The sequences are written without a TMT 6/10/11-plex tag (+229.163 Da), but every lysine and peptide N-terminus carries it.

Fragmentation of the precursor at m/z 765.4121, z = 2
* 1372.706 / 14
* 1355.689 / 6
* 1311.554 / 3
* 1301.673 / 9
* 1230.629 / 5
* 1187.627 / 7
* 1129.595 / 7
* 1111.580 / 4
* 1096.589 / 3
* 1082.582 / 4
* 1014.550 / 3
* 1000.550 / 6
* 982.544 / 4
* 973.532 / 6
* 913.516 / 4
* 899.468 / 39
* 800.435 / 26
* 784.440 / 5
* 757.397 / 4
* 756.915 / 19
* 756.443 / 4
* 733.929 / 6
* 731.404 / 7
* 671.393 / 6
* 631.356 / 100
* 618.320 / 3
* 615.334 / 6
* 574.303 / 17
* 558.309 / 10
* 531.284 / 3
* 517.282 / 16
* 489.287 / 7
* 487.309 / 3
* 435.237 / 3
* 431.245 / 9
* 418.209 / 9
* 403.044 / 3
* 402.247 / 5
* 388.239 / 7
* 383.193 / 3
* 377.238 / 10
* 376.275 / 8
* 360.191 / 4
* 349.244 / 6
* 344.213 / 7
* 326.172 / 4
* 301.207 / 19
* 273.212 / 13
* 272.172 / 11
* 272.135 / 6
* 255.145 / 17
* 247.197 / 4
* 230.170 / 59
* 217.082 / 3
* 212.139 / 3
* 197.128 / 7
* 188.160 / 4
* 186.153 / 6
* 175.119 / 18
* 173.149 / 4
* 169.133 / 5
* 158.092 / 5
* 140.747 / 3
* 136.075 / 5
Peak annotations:
175.119 → y1+
272.172 → y2+
435.237 → y3+
631.356 → y5+
301.207 → b1+
388.239 → b2+
517.282 → b3+
574.303 → b4+
784.440 → b6+
899.468 → b7+
158.092 → y1-NH3+
255.145 → y2-NH3+
418.209 → y3-NH3+
273.212 → a1+
489.287 → a3+
756.443 → a6+
169.133 → internal-PV-CO
197.128 → internal-PV
217.082 → internal-SE
326.172 → internal-PLD
360.191 → internal-PVY
383.193 → internal-GPLD
136.075 → immonium Y
230.170 → cleaved tag
Ranked matches: {"ASEGPLDPVYPR": "99%"}
Modifications: only the fixed ones
Chemical formula: C66[13C]4H109N16[15N]O21
Error: +0.5 ppm
Explained intensity: 60%
Backbone bonds with an ion: 9 of 11
Observed mass: 1528.810 Da
Order not fixed by the main ion series: P5-L6, P8-V9

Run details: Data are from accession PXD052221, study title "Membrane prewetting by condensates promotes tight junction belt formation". The sample material stems from Canis lupus familiaris. Time-resolved APEX2 proximity proteomics of ZO-1 in MDCK-II cells after a calcium switch, to follow how tight junction composition changes during belt assembly. Samples are compared with the calcium-depleted state (time zero) using TMT10plex labelling. APEX2 biotin-phenol labelling, SP3 digestion with trypsin, TMT10plex labelling, high-pH fractionation into 6 fractions, nanoLC on Orbitrap Fusion Lumos, data-dependent acquisition. Sample conditions: strain: MDCK-II. Peptides were produced with trypsin as the protease. Source instrument: Orbitrap Fusion Lumos.